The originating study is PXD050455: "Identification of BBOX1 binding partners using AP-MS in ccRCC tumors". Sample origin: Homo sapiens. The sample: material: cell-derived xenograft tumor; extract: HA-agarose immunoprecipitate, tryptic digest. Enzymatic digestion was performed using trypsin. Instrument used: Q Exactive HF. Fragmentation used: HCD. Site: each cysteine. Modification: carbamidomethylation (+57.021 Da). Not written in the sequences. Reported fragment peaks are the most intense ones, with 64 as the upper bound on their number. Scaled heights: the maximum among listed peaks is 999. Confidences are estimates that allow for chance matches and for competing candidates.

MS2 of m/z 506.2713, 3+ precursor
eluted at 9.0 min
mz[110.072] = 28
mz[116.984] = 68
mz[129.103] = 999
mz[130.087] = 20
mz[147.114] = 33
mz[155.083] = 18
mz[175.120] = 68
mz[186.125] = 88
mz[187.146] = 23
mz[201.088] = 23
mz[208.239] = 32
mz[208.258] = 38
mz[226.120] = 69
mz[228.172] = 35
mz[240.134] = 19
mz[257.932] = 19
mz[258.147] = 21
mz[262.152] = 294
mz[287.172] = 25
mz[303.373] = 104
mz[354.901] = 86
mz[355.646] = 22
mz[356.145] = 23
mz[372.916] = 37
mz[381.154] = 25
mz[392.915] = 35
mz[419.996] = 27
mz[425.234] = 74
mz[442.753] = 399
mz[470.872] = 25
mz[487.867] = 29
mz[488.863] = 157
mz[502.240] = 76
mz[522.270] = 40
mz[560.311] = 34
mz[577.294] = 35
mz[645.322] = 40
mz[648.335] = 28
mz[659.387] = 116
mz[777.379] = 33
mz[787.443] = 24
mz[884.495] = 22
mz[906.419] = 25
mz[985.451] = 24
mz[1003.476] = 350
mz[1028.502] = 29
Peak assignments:
175.120: y1+
228.172: b2+
262.152: y2+
287.172: int KTG
356.145: int PEE
502.240: y9++
577.294: y5+
645.322: y12++
648.335: y6+
777.379: y7+
906.419: y8+
1003.476: y9+
Candidates:
1. VKTGKPEEASLDSR (firm, 99%)
Modified residues: none | Molecular formula: C63H109N19O24 | Theoretical neutral mass: 1515.7893 Da | Backbone bonds with an ion: 8 of 13 | From protein: Replication termination factor 2 (RTF2, Q9BY42) | Position in protein: 223-236 | Protein's organism: Homo sapiens | Precursor neutral mass: 1515.792 Da | Order not fixed by the main ion series: V1-K2, T3-K5, S10-D12